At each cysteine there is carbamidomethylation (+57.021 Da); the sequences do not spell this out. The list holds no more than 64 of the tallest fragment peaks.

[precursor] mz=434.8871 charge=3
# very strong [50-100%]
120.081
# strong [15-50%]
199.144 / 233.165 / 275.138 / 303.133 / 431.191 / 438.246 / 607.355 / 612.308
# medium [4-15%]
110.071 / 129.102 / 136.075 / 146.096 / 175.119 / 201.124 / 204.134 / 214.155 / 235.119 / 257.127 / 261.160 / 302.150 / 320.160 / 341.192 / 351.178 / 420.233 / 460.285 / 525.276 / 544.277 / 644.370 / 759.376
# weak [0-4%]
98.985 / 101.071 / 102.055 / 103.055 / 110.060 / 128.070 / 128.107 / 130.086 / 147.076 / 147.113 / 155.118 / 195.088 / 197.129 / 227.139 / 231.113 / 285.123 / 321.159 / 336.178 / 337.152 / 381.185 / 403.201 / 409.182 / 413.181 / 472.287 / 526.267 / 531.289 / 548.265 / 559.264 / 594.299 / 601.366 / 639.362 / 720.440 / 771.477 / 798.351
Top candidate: (+26.02)-EFQLFSSPHGK
Confidence: 90%
Modified residues: an acetaldehyde adduct on the N-terminus
Error: -0.7 ppm
Matched intensity: 67%
Backbone bonds with an ion: 9 of 10
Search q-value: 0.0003
Protein: Serotransferrin (TF, P02787)
Residues: 300-310
Identified fragments: Q immonium (101.07); E immonium (102.06); H immonium (110.07); F immonium (120.08); a1 (128.07); y1-H2O (129.10); y1-NH3 (130.09); y1 (147.11); internal HG (195.09); y2 (204.13); internal LF-CO (233.17); internal PH (235.12); internal LF (261.16); a2 (275.14); b2-H2O (285.12); b2 (303.13); y3 (341.19); internal SSPH (409.18); b3-H2O (413.18); y4-H2O (420.23); b3 (431.19); y4 (438.25); y5 (525.28); b4-H2O (526.27); b4 (544.28); y6-H2O (594.30); y6 (612.31); y7 (759.38)

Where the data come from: Species of origin: Homo sapiens. Recorded for this sample: material: wound fluid; clinical group: fingertip amputation wound; treatment: silicone finger cap. Proteolytic enzyme: trypsin. Run on Q Exactive HF.